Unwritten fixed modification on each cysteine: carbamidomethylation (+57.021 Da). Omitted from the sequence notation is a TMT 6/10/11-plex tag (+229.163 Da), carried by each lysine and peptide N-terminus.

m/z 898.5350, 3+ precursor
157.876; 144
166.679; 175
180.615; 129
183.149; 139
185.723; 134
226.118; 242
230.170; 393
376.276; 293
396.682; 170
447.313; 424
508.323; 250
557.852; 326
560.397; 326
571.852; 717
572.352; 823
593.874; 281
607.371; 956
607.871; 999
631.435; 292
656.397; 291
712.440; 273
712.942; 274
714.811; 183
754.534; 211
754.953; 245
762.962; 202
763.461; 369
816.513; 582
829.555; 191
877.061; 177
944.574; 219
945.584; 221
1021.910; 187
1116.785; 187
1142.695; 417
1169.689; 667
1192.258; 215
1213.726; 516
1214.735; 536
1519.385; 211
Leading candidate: LKEQGQAPITPQQGQALAK
Chance of being right: 99%
Molecular formula: C111[13C]12H208N29[15N]3O34; Calculated mass: 2692.5844 Da; Precursor error: -0.5 ppm; Share of listed intensity explained: 73%; Cleavages seen: 11 of 18; Protein's organism: Felis catus
Peak assignments: 376.276 = y1; 447.313 = y2; 560.397 = y3; 631.435 = y4; 816.513 = y6; 944.574 = y7; 1169.689 = y9; 829.555 = b3; 1142.695 = b6; 571.852 = b6(2+); 1213.726 = b7; 607.371 = b7(2+); 712.440 = b9(2+); 762.962 = b10(2+); 226.118 = int(PQ); 230.170 = whole tag; 572.352 = b6(2+) M+1; 607.871 = b7(2+) M+1; 712.942 = b9(2+) M+1; 763.461 = b10(2+) M+1; 945.584 = y7 M+1; 1214.735 = b7 M+1

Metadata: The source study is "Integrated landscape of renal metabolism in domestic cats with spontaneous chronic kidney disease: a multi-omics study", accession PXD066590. Organism(s): Felis catus. Sample conditions: material: kidney medulla. Peptides were produced with trypsin as the protease. Run on Orbitrap Fusion Lumos.